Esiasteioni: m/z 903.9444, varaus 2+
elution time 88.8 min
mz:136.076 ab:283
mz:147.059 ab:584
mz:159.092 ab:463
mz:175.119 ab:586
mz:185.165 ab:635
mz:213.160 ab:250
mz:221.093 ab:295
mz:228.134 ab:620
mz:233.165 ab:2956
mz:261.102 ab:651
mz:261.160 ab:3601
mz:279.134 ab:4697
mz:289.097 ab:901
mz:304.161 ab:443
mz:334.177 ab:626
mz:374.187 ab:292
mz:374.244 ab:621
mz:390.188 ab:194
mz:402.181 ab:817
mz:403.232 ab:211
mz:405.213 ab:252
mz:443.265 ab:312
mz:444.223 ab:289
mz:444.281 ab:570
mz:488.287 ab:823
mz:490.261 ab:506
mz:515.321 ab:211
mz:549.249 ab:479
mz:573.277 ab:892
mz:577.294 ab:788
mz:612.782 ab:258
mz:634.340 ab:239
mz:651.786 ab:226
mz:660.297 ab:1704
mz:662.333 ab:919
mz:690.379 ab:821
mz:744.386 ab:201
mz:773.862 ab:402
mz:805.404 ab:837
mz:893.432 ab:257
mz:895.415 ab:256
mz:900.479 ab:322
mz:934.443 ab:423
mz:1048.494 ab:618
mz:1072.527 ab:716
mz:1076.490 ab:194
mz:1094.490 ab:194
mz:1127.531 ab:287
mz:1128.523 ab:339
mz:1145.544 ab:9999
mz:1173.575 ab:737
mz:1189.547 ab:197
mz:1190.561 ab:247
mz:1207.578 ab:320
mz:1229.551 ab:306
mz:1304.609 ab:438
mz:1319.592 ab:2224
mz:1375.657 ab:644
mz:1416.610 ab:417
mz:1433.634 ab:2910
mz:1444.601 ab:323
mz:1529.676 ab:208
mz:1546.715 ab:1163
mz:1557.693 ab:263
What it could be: {"FIINC[Propionamide]PNEDLSSVER": "very likely"}
Monoisotopic mass: 1805.8618 Da
Intensity explained: 70%
Backbone bonds with an ion: 13 of 14
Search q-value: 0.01
From protein: m7GpppN-mRNA hydrolase (DCP2, P53550)
Location: 26-40
Precursor neutral mass: 1805.874 Da
Explained peaks:
175.12	y1
228.13	int. IN
233.17	a2
261.10	int. NC[Propionamide]-28
261.16	b2
289.10	int. NC[Propionamide]
304.16	y2
374.24	b3
402.18	int. INC[Propionamide]
403.23	y3
488.29	b4
490.26	y4
573.28	y10^2+
577.29	y5
634.34	a5
651.79	y11-17^2+
660.30	y11^2+
662.33	b5
690.38	y6
773.86	y13^2+
805.40	y7
934.44	y8
1048.49	y9
1127.53	y10-18
1128.52	y10-17
1145.54	y10
1319.59	y11
1416.61	y12-17
1433.63	y12
1546.72	y13

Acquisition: The sample under study is from Saccharomyces cerevisiae. Experimental condition: treatment: anti-FLAG pull-down (bait Xrn1-FLAG); extract: SDS-PAGE in-gel tryptic digest. The protease here was trypsin. Tandem mass spectra were obtained on Q Exactive by means of HCD fragmentation.